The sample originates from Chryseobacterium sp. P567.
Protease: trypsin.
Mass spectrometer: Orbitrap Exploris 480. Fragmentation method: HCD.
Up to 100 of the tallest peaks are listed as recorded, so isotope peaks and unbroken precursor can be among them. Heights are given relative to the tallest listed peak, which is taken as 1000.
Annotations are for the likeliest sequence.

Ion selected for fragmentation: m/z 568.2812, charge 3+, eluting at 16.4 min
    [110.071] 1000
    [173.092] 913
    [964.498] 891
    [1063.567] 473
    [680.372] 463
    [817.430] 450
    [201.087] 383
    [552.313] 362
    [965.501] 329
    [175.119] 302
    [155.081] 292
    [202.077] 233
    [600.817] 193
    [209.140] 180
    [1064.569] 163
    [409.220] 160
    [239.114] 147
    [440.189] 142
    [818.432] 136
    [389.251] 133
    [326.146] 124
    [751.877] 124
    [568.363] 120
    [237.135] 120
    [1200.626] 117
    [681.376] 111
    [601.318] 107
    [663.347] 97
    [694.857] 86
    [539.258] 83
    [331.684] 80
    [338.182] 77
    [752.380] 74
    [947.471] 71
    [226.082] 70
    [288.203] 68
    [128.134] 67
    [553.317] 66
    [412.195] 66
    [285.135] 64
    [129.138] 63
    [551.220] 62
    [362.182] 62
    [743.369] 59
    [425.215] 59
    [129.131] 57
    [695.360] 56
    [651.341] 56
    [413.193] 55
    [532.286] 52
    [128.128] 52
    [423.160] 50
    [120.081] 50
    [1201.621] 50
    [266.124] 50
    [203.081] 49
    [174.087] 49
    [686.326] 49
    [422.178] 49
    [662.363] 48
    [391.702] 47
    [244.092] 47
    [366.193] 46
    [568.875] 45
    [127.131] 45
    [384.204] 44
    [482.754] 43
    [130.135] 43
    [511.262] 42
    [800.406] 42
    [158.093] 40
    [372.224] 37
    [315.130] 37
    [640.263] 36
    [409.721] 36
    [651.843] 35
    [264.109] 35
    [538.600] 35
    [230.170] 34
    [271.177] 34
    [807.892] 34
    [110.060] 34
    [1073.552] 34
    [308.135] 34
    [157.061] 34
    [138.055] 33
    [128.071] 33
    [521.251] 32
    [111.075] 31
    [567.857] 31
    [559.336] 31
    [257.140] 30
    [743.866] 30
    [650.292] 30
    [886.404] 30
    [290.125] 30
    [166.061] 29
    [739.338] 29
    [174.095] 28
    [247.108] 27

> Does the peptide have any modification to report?
The answer is no.

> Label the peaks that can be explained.
immonium H at 110.071, immonium H isotope at 111.075, immonium F at 120.081, reporter at 127.131, reporter at 128.128, reporter at 128.134, reporter at 129.131, reporter at 129.138, reporter at 130.135, y_1-NH3 at 158.093, a_2 at 173.092, a_2 isotope at 174.095, y_1 at 175.119, b_2 at 201.087, int. HV-CO at 209.140, int. EN-H2O at 226.082, int. HV at 237.135, int. TH at 239.114, int. EN at 244.092, int. FH-CO at 257.140, int. HQ at 266.124, y_2-NH3 at 271.177, int. FH at 285.135, y_2 at 288.203, int. STH-H2O at 308.135, b_3 at 315.130, int. STH at 326.146, y_5-H2O++ at 331.684, int. THV at 338.182, y_3-NH3 at 372.224, int. HVF at 384.204, y_3 at 389.251, y_6++ at 409.220, y_6++ isotope at 409.721, int. FHQ at 413.193, int. STHV at 425.215, int. NSTH at 440.189, y_7++ at 482.754, y_8++ at 532.286, y_4 at 552.313, y_4 isotope at 553.317, y_9++ at 600.817, y_9++ isotope at 601.318, b_6 at 640.263, y_10++ at 651.341, y_10++ isotope at 651.843, y_5-H2O at 662.363, y_5-NH3 at 663.347, y_5 at 680.372, y_5 isotope at 681.376, y_11++ at 694.857, y_11++ isotope at 695.360, b_7 at 739.338, y_12-NH3++ at 743.369, y_12-NH3++ isotope at 743.866, y_12++ at 751.877, y_12++ isotope at 752.380, y_6-NH3 at 800.406, y_13-NH3++ at 807.892, y_6 at 817.430, y_6 isotope at 818.432, b_8 at 886.404, y_7-NH3 at 947.471, y_7 at 964.498, y_7 isotope at 965.501, y_8 at 1063.567, y_8 isotope at 1064.569, y_9 at 1200.626, y_9 isotope at 1201.621

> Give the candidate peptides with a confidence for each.
  AENSTHVFHQYTLR [0.99]

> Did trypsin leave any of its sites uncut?
None.

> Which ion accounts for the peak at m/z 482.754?
m/z 482.754: y_7++, the last 7 residues (FHQYTLR), charge 2+.

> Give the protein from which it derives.
DegT/DnrJ/EryC1/StrS family aminotransferase (EG352_00270, A0AAD0YS62, Chryseobacterium indologenes), residues 282 to 295 (shared; other genes: 1).

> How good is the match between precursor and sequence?
A theoretical m/z of 568.2814 puts the error at -0.3 ppm.